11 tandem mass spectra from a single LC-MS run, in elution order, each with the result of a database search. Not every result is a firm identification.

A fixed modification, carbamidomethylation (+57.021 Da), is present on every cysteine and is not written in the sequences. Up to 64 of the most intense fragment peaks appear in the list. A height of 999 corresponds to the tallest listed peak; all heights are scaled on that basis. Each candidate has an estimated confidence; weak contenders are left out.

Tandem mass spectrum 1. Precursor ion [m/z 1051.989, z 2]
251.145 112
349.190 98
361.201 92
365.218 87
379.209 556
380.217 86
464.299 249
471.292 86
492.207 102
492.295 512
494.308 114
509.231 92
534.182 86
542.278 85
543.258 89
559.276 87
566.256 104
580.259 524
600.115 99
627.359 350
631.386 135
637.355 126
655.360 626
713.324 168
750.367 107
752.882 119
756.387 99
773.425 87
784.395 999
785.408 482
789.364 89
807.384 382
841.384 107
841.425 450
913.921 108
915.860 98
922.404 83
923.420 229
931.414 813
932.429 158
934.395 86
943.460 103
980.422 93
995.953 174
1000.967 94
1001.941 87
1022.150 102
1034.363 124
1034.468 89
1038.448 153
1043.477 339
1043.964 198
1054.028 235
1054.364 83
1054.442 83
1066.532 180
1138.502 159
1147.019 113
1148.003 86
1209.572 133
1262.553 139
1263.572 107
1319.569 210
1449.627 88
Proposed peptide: IQHLYEGPQDDQVACAMK
Probability correct: 99%
Intensity explained: 56%
Assignments:
* 784.395 = b6
* 931.414 = y16^2
* 655.360 = b5
* 379.209 = b3
* 580.259 = y5
* 492.295 = b4
* 841.425 = b7
* 807.384 = y7
* 627.359 = a5
* 1043.477 = prec-NH3^2
* 464.299 = a4
* 1319.569 = y12
* 1066.532 = b9
* 1262.553 = y11
* 637.355 = b5-H2O
* 349.190 = y3
* 361.201 = b3-H2O
* 543.258 = int(HLYE)
* 789.364 = b14-NH3^2
* 922.404 = y8

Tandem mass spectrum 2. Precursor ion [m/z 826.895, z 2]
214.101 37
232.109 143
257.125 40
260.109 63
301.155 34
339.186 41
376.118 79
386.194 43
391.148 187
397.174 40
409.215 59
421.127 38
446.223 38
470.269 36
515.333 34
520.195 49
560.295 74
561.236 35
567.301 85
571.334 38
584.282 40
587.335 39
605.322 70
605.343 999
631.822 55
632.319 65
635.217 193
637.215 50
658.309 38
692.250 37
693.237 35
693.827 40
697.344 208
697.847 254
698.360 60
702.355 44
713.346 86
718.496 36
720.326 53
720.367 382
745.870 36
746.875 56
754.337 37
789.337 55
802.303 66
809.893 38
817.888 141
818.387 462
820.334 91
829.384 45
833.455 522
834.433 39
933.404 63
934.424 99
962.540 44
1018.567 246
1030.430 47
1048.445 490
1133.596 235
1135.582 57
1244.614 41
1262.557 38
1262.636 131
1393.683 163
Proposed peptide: CVMEDGKLDPVAYR
Probability correct: 99%
Intensity explained: 77%
Assignments:
* 605.343 = y5
* 833.455 = y7
* 1048.445 = b9
* 818.387 = prec-NH3^2
* 720.367 = y6
* 697.847 = y12^2 isotope
* 1018.567 = y9
* 1133.596 = y10
* 697.344 = y12^2
* 635.217 = b5
* 391.148 = b3
* 1393.683 = y12
* 232.109 = a2
* 817.888 = prec-H2O^2
* 1262.636 = y11
* 820.334 = b7
* 567.301 = y10^2
* 376.118 = int(MED)
* 632.319 = y11^2 isotope
* 260.109 = b2
* 409.215 = y3
* 746.875 = y13^2
* 631.822 = y11^2
* 520.195 = b4
* 1030.430 = b9-H2O
* 702.355 = y6-H2O
* 1244.614 = y11-H2O
* 658.309 = b12^2

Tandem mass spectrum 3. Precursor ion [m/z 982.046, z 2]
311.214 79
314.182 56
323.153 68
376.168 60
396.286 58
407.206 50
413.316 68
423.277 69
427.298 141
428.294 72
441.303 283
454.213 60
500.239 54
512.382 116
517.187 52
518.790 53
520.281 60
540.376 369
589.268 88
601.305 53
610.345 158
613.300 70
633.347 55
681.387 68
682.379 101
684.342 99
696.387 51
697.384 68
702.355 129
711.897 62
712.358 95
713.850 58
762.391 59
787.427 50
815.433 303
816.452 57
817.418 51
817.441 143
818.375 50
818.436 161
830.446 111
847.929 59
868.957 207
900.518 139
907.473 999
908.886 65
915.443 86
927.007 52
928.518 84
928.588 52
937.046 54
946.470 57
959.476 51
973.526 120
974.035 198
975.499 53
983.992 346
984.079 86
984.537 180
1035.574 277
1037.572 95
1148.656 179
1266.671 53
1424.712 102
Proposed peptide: IITLVCDIKPEAHINAR
Probability correct: 99%
Intensity explained: 51%
Protein: V-type proton ATPase subunit G (BJG266_LOCUS3637, A0A815R235)
Residues: 98-114
Assignments:
* 907.473 = y8
* 540.376 = b5
* 815.433 = b7
* 441.303 = b4
* 1035.574 = y9
* 868.957 = y15^2
* 974.035 = prec-NH3^2 isotope
* 1148.656 = y10
* 818.436 = y14^2
* 610.345 = y5
* 900.518 = a8
* 973.526 = prec-NH3^2
* 512.382 = a5
* 712.358 = y12^2
* 928.518 = b8
* 681.387 = y6
* 633.347 = b11-NH3^2

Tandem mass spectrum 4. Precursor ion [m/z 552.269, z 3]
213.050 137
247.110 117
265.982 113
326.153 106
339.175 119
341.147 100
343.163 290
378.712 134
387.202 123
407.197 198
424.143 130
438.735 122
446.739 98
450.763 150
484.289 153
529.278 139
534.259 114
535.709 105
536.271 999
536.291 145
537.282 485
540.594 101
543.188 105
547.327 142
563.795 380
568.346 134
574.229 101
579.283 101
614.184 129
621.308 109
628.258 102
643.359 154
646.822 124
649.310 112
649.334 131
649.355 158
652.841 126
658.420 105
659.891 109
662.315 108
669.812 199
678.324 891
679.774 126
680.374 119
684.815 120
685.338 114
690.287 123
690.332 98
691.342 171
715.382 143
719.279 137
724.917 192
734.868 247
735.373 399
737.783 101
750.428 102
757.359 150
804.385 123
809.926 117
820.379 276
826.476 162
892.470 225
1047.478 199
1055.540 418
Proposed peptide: DAINDAYDKLPEYK
Probability correct: 99%
Intensity explained: 38%
Assignments:
* 536.271 = y4
* 678.324 = y11^2
* 1055.540 = y8
* 735.373 = y12^2 isotope
* 563.795 = y9^2
* 343.163 = int(IND)
* 734.868 = y12^2
* 892.470 = y7
* 669.812 = y11-NH3^2
* 649.355 = y5
* 621.308 = y10^2
* 446.739 = y7^2

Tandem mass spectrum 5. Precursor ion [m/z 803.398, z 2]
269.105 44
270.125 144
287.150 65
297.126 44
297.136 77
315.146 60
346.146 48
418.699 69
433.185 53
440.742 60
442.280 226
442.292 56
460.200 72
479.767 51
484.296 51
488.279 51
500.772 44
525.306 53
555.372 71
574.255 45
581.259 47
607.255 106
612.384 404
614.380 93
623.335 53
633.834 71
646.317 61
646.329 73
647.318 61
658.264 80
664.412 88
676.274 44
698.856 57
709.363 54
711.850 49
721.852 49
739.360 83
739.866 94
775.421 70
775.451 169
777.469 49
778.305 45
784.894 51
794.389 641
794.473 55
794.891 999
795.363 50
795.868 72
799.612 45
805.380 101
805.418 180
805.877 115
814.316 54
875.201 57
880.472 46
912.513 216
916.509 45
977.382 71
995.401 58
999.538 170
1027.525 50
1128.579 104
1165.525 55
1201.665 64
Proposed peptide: QWYESHYGLPLGR
Probability correct: 99%
Intensity explained: 58%
Assignments:
* 794.891 = prec-NH3^2
* 794.389 = prec-H2O^2
* 612.384 = y6
* 442.280 = y4
* 912.513 = y8
* 999.538 = y9
* 775.451 = y7
* 607.255 = b4
* 1128.579 = y10
* 739.866 = y12^2 isotope
* 739.360 = y12^2
* 297.136 = b2-H2O
* 646.329 = y11^2
* 460.200 = b3-H2O
* 555.372 = y5
* 977.382 = b7-NH3
* 287.150 = a2
* 315.146 = b2
* 814.316 = b6-NH3
* 574.255 = b9-NH3^2
* 676.274 = b5-H2O

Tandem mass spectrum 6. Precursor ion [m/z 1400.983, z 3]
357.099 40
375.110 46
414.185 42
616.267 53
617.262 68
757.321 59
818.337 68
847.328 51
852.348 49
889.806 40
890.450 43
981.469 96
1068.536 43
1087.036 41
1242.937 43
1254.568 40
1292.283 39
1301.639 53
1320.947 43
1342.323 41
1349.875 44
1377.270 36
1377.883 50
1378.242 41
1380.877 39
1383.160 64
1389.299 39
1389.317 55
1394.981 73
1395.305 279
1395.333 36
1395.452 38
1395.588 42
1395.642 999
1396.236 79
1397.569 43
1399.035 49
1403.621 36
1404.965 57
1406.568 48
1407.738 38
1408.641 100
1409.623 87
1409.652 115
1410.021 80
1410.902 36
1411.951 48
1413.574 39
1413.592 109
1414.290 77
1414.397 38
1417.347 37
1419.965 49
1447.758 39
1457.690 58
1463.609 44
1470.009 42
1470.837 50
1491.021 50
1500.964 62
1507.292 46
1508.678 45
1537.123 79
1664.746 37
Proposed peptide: QLDGSDAMSPDPDYSSAYLILHTDNPSLEGHGHSFTIGR
Probability correct: 60%
Also possible: another sequence or form (40%)
Assignments:
* 1395.305 = prec-NH3^3
* 981.469 = y18^2
* 1394.981 = prec-H2O^3
* 818.337 = b8
* 616.267 = b6
* 1068.536 = y10

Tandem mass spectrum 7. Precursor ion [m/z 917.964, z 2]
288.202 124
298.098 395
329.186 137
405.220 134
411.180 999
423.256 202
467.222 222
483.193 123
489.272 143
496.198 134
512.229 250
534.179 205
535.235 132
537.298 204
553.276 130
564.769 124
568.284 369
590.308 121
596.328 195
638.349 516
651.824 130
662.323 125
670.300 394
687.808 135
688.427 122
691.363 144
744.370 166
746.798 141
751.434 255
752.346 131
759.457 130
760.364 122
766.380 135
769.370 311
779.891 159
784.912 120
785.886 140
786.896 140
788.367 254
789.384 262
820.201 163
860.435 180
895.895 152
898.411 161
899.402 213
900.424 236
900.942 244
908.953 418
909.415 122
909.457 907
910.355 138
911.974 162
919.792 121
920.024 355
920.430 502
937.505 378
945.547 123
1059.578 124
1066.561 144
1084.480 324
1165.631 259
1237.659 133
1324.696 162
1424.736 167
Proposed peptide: CHLTSAVEWLTNYIK
Probability correct: 99%
Intensity explained: 46%
Assignments:
* 411.180 = b3
* 909.457 = prec-NH3^2
* 638.349 = y5
* 908.953 = prec-H2O^2
* 298.098 = b2
* 670.300 = b6
* 937.505 = y7
* 1084.480 = b9
* 769.370 = b7
* 1165.631 = y9
* 751.434 = y6
* 788.367 = b13^2
* 512.229 = b4
* 537.298 = y4
* 423.256 = y3
* 1424.736 = y12
* 898.411 = b8
* 1066.561 = y8

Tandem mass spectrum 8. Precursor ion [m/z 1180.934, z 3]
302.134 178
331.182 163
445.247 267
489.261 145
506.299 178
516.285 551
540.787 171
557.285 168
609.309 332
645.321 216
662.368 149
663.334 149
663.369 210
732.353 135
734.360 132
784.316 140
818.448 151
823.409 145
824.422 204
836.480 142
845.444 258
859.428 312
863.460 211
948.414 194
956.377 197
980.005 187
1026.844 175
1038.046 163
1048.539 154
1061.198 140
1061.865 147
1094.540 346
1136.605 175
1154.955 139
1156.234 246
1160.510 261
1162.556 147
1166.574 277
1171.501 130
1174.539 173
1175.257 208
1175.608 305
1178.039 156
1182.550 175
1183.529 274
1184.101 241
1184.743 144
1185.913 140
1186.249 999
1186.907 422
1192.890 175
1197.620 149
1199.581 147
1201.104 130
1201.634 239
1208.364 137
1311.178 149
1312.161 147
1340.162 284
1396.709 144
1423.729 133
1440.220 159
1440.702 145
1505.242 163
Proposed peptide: LFTTAESLGGYESLIELPAVMTHASVPEEHRR
Probability correct: 90%
Intensity explained: 26%
Assignments:
* 516.285 = b5-H2O
* 609.309 = y10^2
* 445.247 = b4-H2O
* 845.444 = b8-H2O
* 645.321 = b6-H2O
* 863.460 = b8
* 1175.257 = prec-NH3^3
* 980.005 = y17^2
* 1136.605 = y20^2
* 540.787 = y9^2
* 663.334 = b6
* 1311.178 = y23^2
* 1199.581 = y10-H2O
* 823.409 = y6
* 732.353 = b7-H2O
* 1201.104 = y21^2

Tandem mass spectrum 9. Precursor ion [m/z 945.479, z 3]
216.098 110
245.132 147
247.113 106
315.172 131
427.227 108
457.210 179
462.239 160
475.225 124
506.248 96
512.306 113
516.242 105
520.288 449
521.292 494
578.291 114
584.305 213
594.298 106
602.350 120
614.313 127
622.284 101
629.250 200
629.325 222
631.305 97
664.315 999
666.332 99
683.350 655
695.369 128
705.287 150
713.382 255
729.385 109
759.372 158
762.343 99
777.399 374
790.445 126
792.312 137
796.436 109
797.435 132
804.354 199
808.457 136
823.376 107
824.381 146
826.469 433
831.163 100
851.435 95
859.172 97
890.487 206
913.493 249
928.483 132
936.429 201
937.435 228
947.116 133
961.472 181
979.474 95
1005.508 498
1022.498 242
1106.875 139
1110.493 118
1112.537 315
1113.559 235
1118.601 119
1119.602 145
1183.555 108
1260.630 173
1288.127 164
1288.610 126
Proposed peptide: SQVPTTVISPQSNDYVLDLLGTTEEK
Probability correct: 90%
Intensity explained: 38%
Assignments:
* 664.315 = y6
* 1005.508 = y9
* 826.469 = b8
* 777.399 = y7
* 713.382 = b7
* 913.493 = b9
* 890.487 = y8
* 961.472 = y17^2
* 1260.630 = y23^2
* 705.287 = int(PQSNDY)
* 1119.602 = y10 isotope
* 808.457 = b8-H2O
* 315.172 = b3
* 695.369 = b7-H2O
* 614.313 = b6
* 1118.601 = y10
* 512.306 = int(PTTVI)
* 216.098 = b2
* 506.248 = y4

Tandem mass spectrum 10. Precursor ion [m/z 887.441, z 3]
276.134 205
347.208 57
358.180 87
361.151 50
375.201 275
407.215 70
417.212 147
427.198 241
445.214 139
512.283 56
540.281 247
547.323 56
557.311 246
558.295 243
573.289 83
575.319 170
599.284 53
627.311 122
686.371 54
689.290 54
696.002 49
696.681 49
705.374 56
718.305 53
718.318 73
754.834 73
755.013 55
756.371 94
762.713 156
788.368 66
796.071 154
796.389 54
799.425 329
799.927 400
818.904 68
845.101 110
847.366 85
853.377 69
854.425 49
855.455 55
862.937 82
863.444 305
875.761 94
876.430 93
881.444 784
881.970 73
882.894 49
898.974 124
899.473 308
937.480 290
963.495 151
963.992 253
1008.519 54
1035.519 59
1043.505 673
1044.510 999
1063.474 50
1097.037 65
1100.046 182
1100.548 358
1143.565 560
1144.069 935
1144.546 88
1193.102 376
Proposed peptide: QFISLCDAQPELLHAPELEFFR
Probability correct: 90%
Intensity explained: 27%
Assignments:
* 881.444 = prec-H2O^3
* 799.927 = y13^2 isotope
* 1193.102 = y20^2
* 799.425 = y13^2
* 863.444 = y14^2
* 937.480 = y7
* 276.134 = b2
* 898.974 = y15^2
* 847.366 = b7-NH3
* 573.289 = y9^2
* 1008.519 = y8
* 686.371 = y11^2
* 361.151 = int(SLC)
* 1063.474 = b9

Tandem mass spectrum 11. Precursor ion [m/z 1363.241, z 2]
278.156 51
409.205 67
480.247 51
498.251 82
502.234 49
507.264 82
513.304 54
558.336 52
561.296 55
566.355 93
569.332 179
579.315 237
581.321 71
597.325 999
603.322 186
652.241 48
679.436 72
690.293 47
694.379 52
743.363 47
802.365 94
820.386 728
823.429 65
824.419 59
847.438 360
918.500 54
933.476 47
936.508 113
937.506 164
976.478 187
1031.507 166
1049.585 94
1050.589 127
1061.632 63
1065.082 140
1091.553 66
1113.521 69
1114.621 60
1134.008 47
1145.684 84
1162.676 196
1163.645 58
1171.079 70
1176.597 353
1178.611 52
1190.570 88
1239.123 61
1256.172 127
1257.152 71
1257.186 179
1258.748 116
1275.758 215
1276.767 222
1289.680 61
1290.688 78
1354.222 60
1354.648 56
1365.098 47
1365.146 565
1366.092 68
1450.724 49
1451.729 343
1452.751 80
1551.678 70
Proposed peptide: TLGPEVPELIILPVYSALPSEMQTK
Probability correct: 99%
Intensity explained: 48%
Assignments:
* 597.325 = b6
* 820.386 = y7
* 579.315 = b6-H2O
* 1276.767 = b12 isotope
* 1275.758 = b12
* 1162.676 = b11
* 569.332 = a6
* 1065.082 = y19^2
* 1256.172 = y23^2
* 936.508 = b9
* 802.365 = y7-H2O
* 1049.585 = b10
* 566.355 = int(PELII)
* 498.251 = b5
* 507.264 = y4
* 679.436 = int(PELIIL)
* 1091.553 = y10
* 823.429 = b8
* 1354.222 = prec-H2O^2
* 1114.621 = y20^2
* 918.500 = b9-H2O
* 694.379 = b7
* 480.247 = b5-H2O
* 1450.724 = y13
* 933.476 = y8

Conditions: Material from Adineta vaga was analysed. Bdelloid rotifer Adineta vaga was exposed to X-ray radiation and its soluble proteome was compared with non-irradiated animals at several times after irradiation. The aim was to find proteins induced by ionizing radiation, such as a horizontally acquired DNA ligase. Experimental condition: material: whole animal soluble protein extract. The protease used was trypsin. Instrument | timsTOF Pro.